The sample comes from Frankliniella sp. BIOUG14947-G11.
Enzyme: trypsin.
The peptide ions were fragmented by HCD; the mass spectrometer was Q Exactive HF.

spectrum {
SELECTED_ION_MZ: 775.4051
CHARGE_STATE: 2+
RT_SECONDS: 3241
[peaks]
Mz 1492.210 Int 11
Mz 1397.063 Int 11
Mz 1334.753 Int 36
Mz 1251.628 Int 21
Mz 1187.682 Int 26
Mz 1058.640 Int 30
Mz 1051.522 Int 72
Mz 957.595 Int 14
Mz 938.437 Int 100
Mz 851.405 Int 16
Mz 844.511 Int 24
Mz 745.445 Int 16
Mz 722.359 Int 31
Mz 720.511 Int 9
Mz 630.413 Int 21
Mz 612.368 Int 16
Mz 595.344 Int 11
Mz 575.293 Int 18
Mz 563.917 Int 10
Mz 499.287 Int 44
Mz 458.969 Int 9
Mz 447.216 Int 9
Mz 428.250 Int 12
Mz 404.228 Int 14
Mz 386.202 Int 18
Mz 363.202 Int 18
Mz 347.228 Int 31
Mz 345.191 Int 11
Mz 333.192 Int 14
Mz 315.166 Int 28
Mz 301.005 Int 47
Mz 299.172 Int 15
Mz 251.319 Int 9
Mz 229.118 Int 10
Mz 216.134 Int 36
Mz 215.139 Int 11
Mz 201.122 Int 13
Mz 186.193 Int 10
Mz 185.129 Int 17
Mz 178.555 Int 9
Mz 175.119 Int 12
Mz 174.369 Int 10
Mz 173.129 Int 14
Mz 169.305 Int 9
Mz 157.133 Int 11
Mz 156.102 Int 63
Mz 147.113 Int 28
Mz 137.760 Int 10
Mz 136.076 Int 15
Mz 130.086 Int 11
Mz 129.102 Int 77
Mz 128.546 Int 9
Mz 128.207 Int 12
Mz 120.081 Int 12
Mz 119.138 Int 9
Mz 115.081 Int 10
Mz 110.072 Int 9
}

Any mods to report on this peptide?
Yes. Mods: lactylation on K4.

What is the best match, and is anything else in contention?
IANK[Lactyl]ISEFGNAWK
How sure: 90%

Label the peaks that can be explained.
147.113 = y1, 333.192 = y2, 404.228 = y3, 575.293 = y5, 722.359 = y6, 851.405 = y7, 938.437 = y8, 1051.522 = y9, 1251.628 = y10, 185.129 = b2, 299.172 = b3, 499.287 = b4, 612.368 = b5, 129.102 = y1-H2O, 130.086 = y1-NH3, 595.344 = b5-NH3, 157.133 = a2, 386.202 = internal-ANK[Lactyl], 428.250 = internal-NK[Lactyl]I, 120.081 = Imm-F

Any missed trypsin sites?
No, none.

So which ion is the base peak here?
mz=938.437; ion=y8; description=the last 8 residues (SEFGNAWK), charge 1+